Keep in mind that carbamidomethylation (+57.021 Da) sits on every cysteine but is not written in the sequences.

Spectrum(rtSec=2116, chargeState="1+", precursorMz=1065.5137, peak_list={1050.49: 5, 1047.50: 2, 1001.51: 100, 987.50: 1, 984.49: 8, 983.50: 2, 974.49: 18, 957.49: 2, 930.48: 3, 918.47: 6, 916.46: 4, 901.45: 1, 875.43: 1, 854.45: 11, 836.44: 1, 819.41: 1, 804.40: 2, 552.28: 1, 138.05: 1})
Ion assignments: 552.28 b6-CH4SO | 804.40 y7-NH3 | 836.44 b8-CH4SO | 901.45 y8-NH3 | 918.47 y8 | 1001.51 precursor-CH4SO | 1047.50 precursor-H2O
Candidate sequences:
#1 M[Oxidation]PNGTVQRF (confidence 60%)
#2 another sequence or form (confidence 40%)
Precursor neutral mass: 1064.506 Da

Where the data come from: Sample conditions: organism: Homo sapiens infected with Mycobacterium bovis BCG; strain: THP-1; material: macrophage-like cells (PMA-differentiated); treatment: infection with BCG-GFP; extract: HLA class I-bound peptides (W6/32 immunoprecipitation); fraction: pooled even HPLC fractions. Digestion: none; peptides measured without protease treatment. The mass spectrometer was Orbitrap Fusion Lumos.